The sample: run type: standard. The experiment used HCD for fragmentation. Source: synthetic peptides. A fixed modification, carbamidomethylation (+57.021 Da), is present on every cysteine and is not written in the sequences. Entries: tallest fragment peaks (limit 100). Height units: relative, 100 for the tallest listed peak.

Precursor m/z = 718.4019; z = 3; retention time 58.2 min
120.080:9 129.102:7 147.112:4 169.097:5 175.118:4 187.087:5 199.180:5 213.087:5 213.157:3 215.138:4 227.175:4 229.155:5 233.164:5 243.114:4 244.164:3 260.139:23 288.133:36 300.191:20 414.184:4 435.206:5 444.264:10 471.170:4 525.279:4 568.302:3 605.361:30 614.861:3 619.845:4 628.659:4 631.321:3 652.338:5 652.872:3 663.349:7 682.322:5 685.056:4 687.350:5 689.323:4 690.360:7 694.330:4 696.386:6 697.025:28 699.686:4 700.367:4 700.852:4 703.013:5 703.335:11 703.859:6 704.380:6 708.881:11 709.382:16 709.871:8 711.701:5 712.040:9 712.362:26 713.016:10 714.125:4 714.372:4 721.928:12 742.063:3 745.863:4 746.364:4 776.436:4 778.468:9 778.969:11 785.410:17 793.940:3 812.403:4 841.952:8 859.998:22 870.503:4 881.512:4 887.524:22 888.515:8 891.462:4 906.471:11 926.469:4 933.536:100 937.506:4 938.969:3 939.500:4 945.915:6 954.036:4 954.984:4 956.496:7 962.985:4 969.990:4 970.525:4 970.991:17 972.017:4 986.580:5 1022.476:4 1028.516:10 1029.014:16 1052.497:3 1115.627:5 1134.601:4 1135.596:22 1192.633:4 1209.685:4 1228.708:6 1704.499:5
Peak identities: 147.112 y1, 887.524 y8, 444.264 y8 2+, 986.580 y9, 1115.627 y10, 1228.708 y11, 614.861 y11 2+, 721.928 y13 2+, 778.468 y14 2+, 859.998 y15 2+, 933.536 y16 2+, 288.133 b2, 435.206 b3, 812.403 b6, 129.102 y1-H2O, 870.503 y8-NH3, 260.139 a2, 120.080 Imm-F, 778.969 y14 2+ isotope
Suggested sequence: TWFYITIIEVPDSSILKK
Estimated confidence: 99%
Not ruled out: none
Mods: none; Molecular formula: C104H161N21O28; Monoisotopic mass: 2152.1820 Da; Share of listed intensity explained: 35%; Backbone bonds with an ion: 10 of 17; Measured neutral mass: 2152.184 Da